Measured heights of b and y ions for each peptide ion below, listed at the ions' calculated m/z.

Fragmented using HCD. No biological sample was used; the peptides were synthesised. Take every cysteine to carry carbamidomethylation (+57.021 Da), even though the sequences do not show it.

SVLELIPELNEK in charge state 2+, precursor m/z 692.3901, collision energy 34
mz 147.113; int 93; annotation y1
mz 187.108; int 323; annotation b2
mz 300.192; int 192; annotation b3
mz 365.193; int 38; annotation y6++
mz 390.198; int 141; annotation y3
mz 429.234; int 163; annotation b4
mz 503.282; int 189; annotation y4
mz 542.318; int 72; annotation b5
mz 632.325; int 57; annotation y5
mz 729.378; int 999; annotation y6
mz 842.462; int 218; annotation y7
mz 955.546; int 124; annotation y8
mz 1084.589; int 103; annotation y9
mz 1197.672; int 45; annotation y10

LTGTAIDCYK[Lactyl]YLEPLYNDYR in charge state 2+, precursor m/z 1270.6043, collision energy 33
mz 175.119; int 318; annotation y1
mz 338.182; int 543; annotation y2
mz 444.245; int 152; annotation b5
mz 730.315; int 124; annotation y5
mz 940.452; int 999; annotation y7
mz 1069.495; int 310; annotation y8
mz 1182.579; int 181; annotation y9
mz 1345.642; int 427; annotation y10
mz 1545.758; int 177; annotation y11
mz 1708.822; int 78; annotation y12

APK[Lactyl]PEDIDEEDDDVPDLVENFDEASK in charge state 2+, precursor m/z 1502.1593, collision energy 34
mz 369.213; int 999; annotation b3
mz 434.225; int 234; annotation y4
mz 939.405; int 242; annotation y8
mz 1363.638; int 441; annotation y12

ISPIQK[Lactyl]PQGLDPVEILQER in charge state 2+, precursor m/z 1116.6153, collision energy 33
mz 175.119; int 61; annotation y1
mz 201.123; int 25; annotation b2
mz 298.176; int 63; annotation b3
mz 304.162; int 28; annotation y2
mz 411.260; int 44; annotation b4
mz 432.220; int 52; annotation y3
mz 511.287; int 6; annotation b9++
mz 539.319; int 212; annotation b5
mz 545.304; int 86; annotation y4
mz 658.388; int 80; annotation y5
mz 723.404; int 7; annotation b13++
mz 739.435; int 105; annotation b6
mz 747.402; int 55; annotation y13++
mz 787.431; int 55; annotation y6
mz 847.460; int 35; annotation y14++
mz 886.499; int 6; annotation y7
mz 983.552; int 792; annotation y8
mz 1016.557; int 30; annotation y17++
mz 1098.579; int 113; annotation y9
mz 1211.663; int 28; annotation y10
mz 1268.684; int 113; annotation y11
mz 1396.743; int 34; annotation y12
mz 1493.796; int 999; annotation y13
mz 1693.912; int 89; annotation y14
mz 1821.970; int 24; annotation y15

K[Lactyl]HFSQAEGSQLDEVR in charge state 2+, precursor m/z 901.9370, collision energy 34
mz 175.119; int 207; annotation y1
mz 274.187; int 122; annotation y2
mz 338.182; int 999; annotation b2
mz 403.230; int 164; annotation y3
mz 485.251; int 292; annotation b3
mz 572.283; int 78; annotation b4
mz 700.341; int 29; annotation b5
mz 759.400; int 25; annotation y6
mz 771.378; int 42; annotation b6
mz 801.879; int 134; annotation y14++
mz 846.432; int 41; annotation y7
mz 900.421; int 59; annotation b7
mz 903.453; int 234; annotation y8
mz 1032.496; int 154; annotation y9
mz 1103.533; int 227; annotation y10
mz 1231.591; int 125; annotation y11
mz 1318.623; int 542; annotation y12
mz 1465.692; int 618; annotation y13

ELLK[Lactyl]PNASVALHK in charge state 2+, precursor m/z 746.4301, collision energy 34
mz 147.113; int 83; annotation y1
mz 243.134; int 245; annotation b2
mz 284.172; int 83; annotation y2
mz 356.218; int 53; annotation b3
mz 397.256; int 48; annotation y3
mz 468.293; int 99; annotation y4
mz 468.767; int 54; annotation y9++
mz 556.334; int 34; annotation b4
mz 567.361; int 16; annotation y5
mz 568.825; int 63; annotation y10++
mz 625.367; int 34; annotation y11++
mz 654.393; int 40; annotation y6
mz 725.430; int 44; annotation y7
mz 839.473; int 39; annotation y8
mz 936.526; int 999; annotation y9
mz 1136.642; int 98; annotation y10
mz 1249.726; int 36; annotation y11

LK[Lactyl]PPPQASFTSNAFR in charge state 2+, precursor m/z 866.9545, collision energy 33
mz 175.119; int 82; annotation y1
mz 314.207; int 119; annotation b2
mz 322.187; int 13; annotation y2
mz 393.224; int 7; annotation y3
mz 411.260; int 13; annotation b3
mz 507.267; int 12; annotation y4
mz 508.313; int 6; annotation b4
mz 564.775; int 15; annotation y10++
mz 594.299; int 39; annotation y5
mz 613.302; int 244; annotation y11++
mz 661.828; int 999; annotation y12++
mz 695.347; int 42; annotation y6
mz 710.354; int 533; annotation y13++
mz 842.416; int 48; annotation y7
mz 929.448; int 119; annotation y8
mz 1000.485; int 164; annotation y9
mz 1128.543; int 71; annotation y10
mz 1225.596; int 345; annotation y11
mz 1322.649; int 142; annotation y12
mz 1419.702; int 411; annotation y13

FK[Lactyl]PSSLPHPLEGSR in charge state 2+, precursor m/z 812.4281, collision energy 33
mz 175.119; int 101; annotation y1
mz 319.172; int 81; annotation y3
mz 348.192; int 252; annotation b2
mz 398.209; int 10; annotation y7++
mz 445.245; int 18; annotation b3
mz 446.735; int 56; annotation y8++
mz 448.215; int 19; annotation y4
mz 503.277; int 9; annotation y9++
mz 532.277; int 9; annotation b4
mz 532.282; int 9; annotation b9++
mz 546.793; int 19; annotation y10++
mz 561.299; int 17; annotation y5
mz 590.309; int 30; annotation y11++
mz 619.309; int 44; annotation b5
mz 638.836; int 277; annotation y12++
mz 658.352; int 264; annotation y6
mz 738.894; int 72; annotation y13++
mz 795.411; int 64; annotation y7
mz 892.464; int 663; annotation y8
mz 966.504; int 12; annotation b8
mz 1005.548; int 43; annotation y9
mz 1092.580; int 78; annotation y10
mz 1179.612; int 79; annotation y11
mz 1276.664; int 999; annotation y12

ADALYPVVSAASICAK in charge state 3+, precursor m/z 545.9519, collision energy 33
mz 147.113; int 202; annotation y1
mz 187.071; int 326; annotation b2
mz 218.150; int 125; annotation y2
mz 258.108; int 419; annotation b3
mz 371.193; int 250; annotation b4
mz 378.181; int 494; annotation y3
mz 491.265; int 229; annotation y4
mz 534.256; int 263; annotation b5
mz 551.800; int 66; annotation y11++
mz 578.297; int 568; annotation y5
mz 631.309; int 246; annotation b6
mz 633.332; int 109; annotation y12++
mz 649.334; int 703; annotation y6
mz 720.371; int 301; annotation y7
mz 730.377; int 127; annotation b7
mz 807.403; int 999; annotation y8
mz 906.471; int 509; annotation y9
mz 1005.540; int 92; annotation y10
mz 1102.593; int 183; annotation y11

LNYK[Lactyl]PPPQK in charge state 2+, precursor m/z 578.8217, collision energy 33
mz 147.113; int 27; annotation y1
mz 228.134; int 272; annotation b2
mz 275.171; int 13; annotation y2
mz 283.668; int 6; annotation y5++
mz 372.224; int 159; annotation y3
mz 383.727; int 15; annotation y6++
mz 391.198; int 98; annotation b3
mz 465.258; int 20; annotation y7++
mz 469.277; int 307; annotation y4
mz 522.280; int 4; annotation y8++
mz 566.330; int 999; annotation y5
mz 591.314; int 13; annotation b4
mz 688.366; int 6; annotation b5
mz 766.446; int 104; annotation y6
mz 785.419; int 6; annotation b6
mz 929.509; int 65; annotation y7
mz 1043.552; int 34; annotation y8

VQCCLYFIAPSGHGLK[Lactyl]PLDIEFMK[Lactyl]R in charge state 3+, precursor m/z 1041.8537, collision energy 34
mz 175.119; int 665; annotation y1
mz 228.134; int 357; annotation b2
mz 548.196; int 194; annotation b4
mz 653.344; int 124; annotation y4
mz 864.461; int 126; annotation y13++
mz 895.471; int 357; annotation y6
mz 985.014; int 374; annotation y16++
mz 1010.498; int 120; annotation y7
mz 1020.533; int 480; annotation y17++
mz 1220.634; int 999; annotation y9
mz 1420.750; int 300; annotation y10
mz 1590.856; int 320; annotation y12
mz 1969.021; int 145; annotation y16

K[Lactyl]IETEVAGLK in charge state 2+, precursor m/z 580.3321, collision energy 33
mz 147.113; int 191; annotation y1
mz 244.166; int 21; annotation y5++
mz 260.197; int 42; annotation y2
mz 314.207; int 136; annotation b2
mz 317.218; int 147; annotation y3
mz 388.255; int 204; annotation y4
mz 443.250; int 65; annotation b3
mz 487.324; int 112; annotation y5
mz 616.366; int 60; annotation y6
mz 673.340; int 26; annotation b5
mz 717.414; int 229; annotation y7
mz 846.457; int 999; annotation y8
mz 959.541; int 268; annotation y9

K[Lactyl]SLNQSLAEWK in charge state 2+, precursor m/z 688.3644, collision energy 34
mz 147.113; int 490; annotation y1
mz 288.155; int 750; annotation b2
mz 333.192; int 995; annotation y2
mz 367.198; int 186; annotation y6++
mz 401.239; int 463; annotation b3
mz 462.235; int 300; annotation y3
mz 515.282; int 163; annotation b4
mz 533.272; int 593; annotation y4
mz 643.341; int 80; annotation b5
mz 646.356; int 254; annotation y5
mz 730.373; int 42; annotation b6
mz 733.388; int 640; annotation y6
mz 861.446; int 290; annotation y7
mz 914.494; int 32; annotation b8
mz 975.489; int 782; annotation y8
mz 1043.537; int 20; annotation b9
mz 1088.573; int 750; annotation y9
mz 1175.605; int 999; annotation y10
mz 1229.616; int 21; annotation b10